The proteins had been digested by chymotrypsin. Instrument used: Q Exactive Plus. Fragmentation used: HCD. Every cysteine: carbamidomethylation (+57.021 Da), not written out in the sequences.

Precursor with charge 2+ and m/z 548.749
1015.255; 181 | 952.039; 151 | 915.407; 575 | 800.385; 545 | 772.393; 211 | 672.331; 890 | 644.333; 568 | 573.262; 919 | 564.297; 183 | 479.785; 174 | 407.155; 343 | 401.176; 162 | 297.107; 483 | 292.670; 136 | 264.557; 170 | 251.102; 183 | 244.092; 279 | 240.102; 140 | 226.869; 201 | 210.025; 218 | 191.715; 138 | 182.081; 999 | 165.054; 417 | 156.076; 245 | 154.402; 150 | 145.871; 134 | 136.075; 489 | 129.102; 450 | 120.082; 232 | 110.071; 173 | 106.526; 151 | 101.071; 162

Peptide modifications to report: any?
No, there is none to report.

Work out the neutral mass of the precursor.
Neutral mass = 2 × (m/z − 1.00728) = 1095.483 Da.

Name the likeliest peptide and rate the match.
1. RDETAVQDY (confidence 0.99)

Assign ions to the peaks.
101.071 [Q immonium], 136.075 [Y immonium], 182.081 [y1+], 244.092 [int. QD], 297.107 [y2+], 401.176 [b3+], 407.155 [y3-H2O+], 573.262 [b5+], 644.333 [a6+], 672.331 [b6+], 772.393 [a7+], 800.385 [b7+], 915.407 [b8+]

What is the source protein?
Prolyl endopeptidase (PREP, P48147), residues 11 to 19.